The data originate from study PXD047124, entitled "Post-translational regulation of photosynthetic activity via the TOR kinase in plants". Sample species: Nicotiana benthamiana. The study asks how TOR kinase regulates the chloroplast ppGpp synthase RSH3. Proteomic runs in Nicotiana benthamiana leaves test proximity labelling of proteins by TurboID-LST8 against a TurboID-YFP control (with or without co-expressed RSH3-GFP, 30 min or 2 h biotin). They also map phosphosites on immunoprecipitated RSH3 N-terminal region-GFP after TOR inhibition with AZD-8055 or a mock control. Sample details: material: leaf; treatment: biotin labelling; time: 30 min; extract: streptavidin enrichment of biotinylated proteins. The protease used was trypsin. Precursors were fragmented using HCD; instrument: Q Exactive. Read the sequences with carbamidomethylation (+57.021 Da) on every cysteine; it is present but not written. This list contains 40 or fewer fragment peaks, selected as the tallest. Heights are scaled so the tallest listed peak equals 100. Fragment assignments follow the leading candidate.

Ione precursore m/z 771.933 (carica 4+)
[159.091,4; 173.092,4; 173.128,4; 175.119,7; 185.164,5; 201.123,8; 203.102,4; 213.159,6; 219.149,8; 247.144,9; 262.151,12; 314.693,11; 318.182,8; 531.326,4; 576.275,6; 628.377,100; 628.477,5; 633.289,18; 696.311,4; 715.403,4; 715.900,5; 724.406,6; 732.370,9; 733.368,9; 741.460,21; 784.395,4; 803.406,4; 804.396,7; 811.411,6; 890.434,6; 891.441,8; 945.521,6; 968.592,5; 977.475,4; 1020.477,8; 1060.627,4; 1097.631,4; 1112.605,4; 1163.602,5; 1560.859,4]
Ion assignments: 175.119 -> y(1) +R; 531.326 -> y(5); 628.377 -> y(6) +P; 314.693 -> y(6)²⁺; 741.460 -> y(7) +I; 968.592 -> y(9) +NL; 1097.631 -> y(10) +E; 247.144 -> b(2) +VF; 318.182 -> b(3) +A; 1060.627 -> b(10); 724.406 -> b(14)²⁺; 715.403 -> b(14)-H2O²⁺; 219.149 -> a(2); 173.092 -> internal-TA; 173.128 -> internal-VT-CO; 185.164 -> internal-LV-CO; 201.123 -> internal-VT; 213.159 -> internal-LV; 715.900 -> b(14)-H2O²⁺ M+1
First choice: VFALGKPVTFTAQSIAQEVENLIPSGLVR
Certainty: fairly confident, 90%
Backbone bonds with an ion: 10 of 28; Observed mass: 3083.703 Da